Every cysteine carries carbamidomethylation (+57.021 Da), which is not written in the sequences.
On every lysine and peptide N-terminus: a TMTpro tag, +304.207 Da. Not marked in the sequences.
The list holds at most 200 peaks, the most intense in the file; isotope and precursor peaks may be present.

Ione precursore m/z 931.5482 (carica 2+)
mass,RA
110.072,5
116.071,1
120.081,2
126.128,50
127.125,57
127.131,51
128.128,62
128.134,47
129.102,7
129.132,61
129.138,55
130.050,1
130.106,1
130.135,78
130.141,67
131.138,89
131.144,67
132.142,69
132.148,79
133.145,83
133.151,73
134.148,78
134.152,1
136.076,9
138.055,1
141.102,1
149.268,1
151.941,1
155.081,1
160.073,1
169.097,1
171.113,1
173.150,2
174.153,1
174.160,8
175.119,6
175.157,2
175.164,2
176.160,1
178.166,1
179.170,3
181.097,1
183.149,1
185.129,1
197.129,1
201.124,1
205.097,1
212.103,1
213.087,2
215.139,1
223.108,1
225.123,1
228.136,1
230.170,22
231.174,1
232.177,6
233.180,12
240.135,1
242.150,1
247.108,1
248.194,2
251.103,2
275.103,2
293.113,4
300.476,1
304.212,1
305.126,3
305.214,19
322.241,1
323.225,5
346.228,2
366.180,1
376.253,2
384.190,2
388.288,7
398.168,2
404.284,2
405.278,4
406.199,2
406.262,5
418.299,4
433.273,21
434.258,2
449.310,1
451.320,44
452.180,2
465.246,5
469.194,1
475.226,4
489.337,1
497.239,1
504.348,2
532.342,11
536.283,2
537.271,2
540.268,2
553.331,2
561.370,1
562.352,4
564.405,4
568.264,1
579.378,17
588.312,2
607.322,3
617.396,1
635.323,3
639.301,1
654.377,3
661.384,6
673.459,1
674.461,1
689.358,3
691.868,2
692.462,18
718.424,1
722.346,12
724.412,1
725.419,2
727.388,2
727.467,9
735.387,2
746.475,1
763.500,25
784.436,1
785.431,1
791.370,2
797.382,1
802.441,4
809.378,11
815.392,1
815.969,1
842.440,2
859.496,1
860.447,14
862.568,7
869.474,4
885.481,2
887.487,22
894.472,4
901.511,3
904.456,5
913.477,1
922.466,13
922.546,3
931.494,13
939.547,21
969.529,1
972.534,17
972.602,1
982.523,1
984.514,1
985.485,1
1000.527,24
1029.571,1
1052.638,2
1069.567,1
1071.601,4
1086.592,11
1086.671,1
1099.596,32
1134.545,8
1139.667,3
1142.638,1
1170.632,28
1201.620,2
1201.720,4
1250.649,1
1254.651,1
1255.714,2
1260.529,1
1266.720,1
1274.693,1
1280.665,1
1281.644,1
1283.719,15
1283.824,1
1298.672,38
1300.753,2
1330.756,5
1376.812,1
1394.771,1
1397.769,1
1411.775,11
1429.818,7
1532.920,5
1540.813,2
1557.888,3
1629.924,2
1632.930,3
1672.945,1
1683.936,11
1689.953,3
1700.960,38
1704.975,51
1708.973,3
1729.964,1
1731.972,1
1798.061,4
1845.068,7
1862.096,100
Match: QVED[Dehydrated]ELVALQK 0.65; or QVEDE[Dehydrated]LVALQK 0.25
Observed mass: 1861.082 Da
Peak assignments, assuming the first: 126.128 = reporter, 127.125 = reporter, 127.131 = reporter, 128.128 = reporter, 128.134 = reporter, 129.132 = reporter, 129.138 = reporter, 130.135 = reporter, 130.141 = reporter, 131.138 = reporter, 131.144 = reporter, 132.142 = reporter, 132.148 = reporter, 133.145 = reporter, 133.151 = reporter, 134.148 = reporter, 134.152 = reporter, 305.214 = tag ion, 405.278 = a1, 433.273 = b1, 451.320 = y1, 469.194 = ED[Dehydrated]EL internal, 504.348 = a2, 532.342 = b2, 561.370 = y2-H2O, 562.352 = y2-NH3, 579.378 = y2, 661.384 = b3, 692.462 = y3, 746.475 = y4-NH3, 763.500 = y4, 862.568 = y5, 922.546 = p-H2O(2+), 972.534 = a6, 982.523 = b6-H2O, 1000.527 = b6, 1071.601 = a7, 1099.596 = b7, 1142.638 = a8, 1170.632 = b8, 1201.720 = y8, 1255.714 = a9, 1283.719 = b9, 1330.756 = y9, 1411.775 = b10, 1429.818 = y10, 1862.096 = p

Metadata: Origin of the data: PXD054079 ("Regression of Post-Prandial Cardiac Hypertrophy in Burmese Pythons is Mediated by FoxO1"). Biological source: Python bivittatus. Conditions of this sample: material: heart ventricle tissue; mixed: pooled feeding timepoints (TMT multiplex). The protein sample was treated with trypsin for digestion. These spectra were measured on Q Exactive HF-X. Fragments with a clear isotope pattern were recalculated as singly charged ions.